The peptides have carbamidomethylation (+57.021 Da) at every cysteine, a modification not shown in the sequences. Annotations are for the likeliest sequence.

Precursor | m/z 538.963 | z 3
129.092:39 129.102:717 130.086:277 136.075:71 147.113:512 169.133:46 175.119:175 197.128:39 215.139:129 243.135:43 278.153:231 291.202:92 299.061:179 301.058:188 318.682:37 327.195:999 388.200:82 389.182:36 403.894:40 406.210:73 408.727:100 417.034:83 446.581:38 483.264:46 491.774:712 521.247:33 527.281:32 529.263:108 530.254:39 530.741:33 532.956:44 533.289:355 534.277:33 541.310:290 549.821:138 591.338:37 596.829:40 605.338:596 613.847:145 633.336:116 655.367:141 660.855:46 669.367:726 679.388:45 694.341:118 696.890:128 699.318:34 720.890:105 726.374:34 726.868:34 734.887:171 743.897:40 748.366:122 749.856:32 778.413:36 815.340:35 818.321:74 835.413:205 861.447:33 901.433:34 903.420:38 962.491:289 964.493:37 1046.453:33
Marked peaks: 147.113 = y1 +K; 278.153 = y2 +M; 406.210 = y3 +Q; 633.336 = y5 +VQ; 748.366 = y6 +D; 861.447 = y7 +I; 962.491 = y8 +T; 327.195 = b5++; 491.774 = b8++ +TID; 541.310 = b9++ +V; 605.338 = b10++ +Q; 669.367 = b11++ +Q; 734.887 = b12++ +M; 129.102 = y1-H2O; 130.086 = y1-NH3; 388.200 = y3-H2O; 389.182 = y3-NH3; 530.254 = y9-H2O++; 720.890 = y12-H2O++; 318.682 = b5-NH3++; 483.264 = b8-NH3++; 596.829 = b10-NH3++; 660.855 = b11-NH3++; 726.374 = b12-NH3++; 532.956 = precursor-H2O+++; 533.289 = precursor-NH3+++; 197.128 = TI-H2O internal; 215.139 = TI internal
Sequence: RRKPDTIDVQQMK [99%]
PTMs: none
Backbone bonds with an ion: 8 of 12
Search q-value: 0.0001
Measured neutral mass: 1613.867 Da

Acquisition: Source species: Nasonia vitripennis. The peptides result from digestion with trypsin. Spectra were acquired on Q Exactive HF.